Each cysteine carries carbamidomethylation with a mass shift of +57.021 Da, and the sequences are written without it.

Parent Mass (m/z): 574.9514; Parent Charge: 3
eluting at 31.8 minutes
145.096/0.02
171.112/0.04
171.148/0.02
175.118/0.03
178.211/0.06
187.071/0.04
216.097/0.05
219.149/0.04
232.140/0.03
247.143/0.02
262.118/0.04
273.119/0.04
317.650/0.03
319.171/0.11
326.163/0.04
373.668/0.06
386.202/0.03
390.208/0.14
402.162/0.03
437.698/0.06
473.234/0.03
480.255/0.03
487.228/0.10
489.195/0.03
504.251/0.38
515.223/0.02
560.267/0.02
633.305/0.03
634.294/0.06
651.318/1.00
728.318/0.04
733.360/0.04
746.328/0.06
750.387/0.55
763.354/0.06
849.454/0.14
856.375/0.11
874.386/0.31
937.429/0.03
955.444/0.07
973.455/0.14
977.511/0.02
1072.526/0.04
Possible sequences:
1. IGGSASSGEQVVFNASGR, probability 0.99
Elemental formula: C71H115N23O27 | Error: -0.5 ppm | Explained intensity: 91% | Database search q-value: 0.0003 | Protein's organism: Mycolicibacterium smegmatis | Measured neutral mass: 1721.832 Da | Order taken from the database: I1-G2, G3-A5, G8-E9
Fragment assignments: 171.112 [b2] | 175.118 [y1] | 187.071 [GE internal] | 216.097 [GSA internal] | 219.149 [VF-CO internal] | 232.140 [y2] | 247.143 [VF internal] | 262.118 [FN internal] | 273.119 [NAS internal] | 317.650 [y6-NH3^2] | 319.171 [y3] | 326.163 [y6^2] | 386.202 [b5] | 390.208 [y4] | 402.162 [SGEQ internal] | 473.234 [b6] | 480.255 [y9-H2O^2] | 487.228 [y5-NH3] | 504.251 [y5] | 560.267 [b7] | 633.305 [y6-H2O] | 634.294 [y6-NH3] | 651.318 [y6] | 728.318 [b9-H2O] | 733.360 [y7-NH3] | 746.328 [b9] | 750.387 [y7] | 849.454 [y8] | 856.375 [b10-H2O] | 874.386 [b10] | 955.444 [b11-H2O] | 973.455 [b11] | 977.511 [y9] | 1072.526 [b12]

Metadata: The sample was prepared from Mycolicibacterium smegmatis. Sample details: material: cells; genotype: ApeB-FLAG; treatment: anhydrotetracycline induction; dose: 10 ng/mL anhydrotetracycline; time: exponential phase (6 h); medium: Middlebrook 7H9 with 0.2% glycerol and 0.05% Tween 80; extract: anti-FLAG immunoprecipitation eluate. The digesting enzyme was trypsin. Measured on Orbitrap Fusion Lumos (HCD).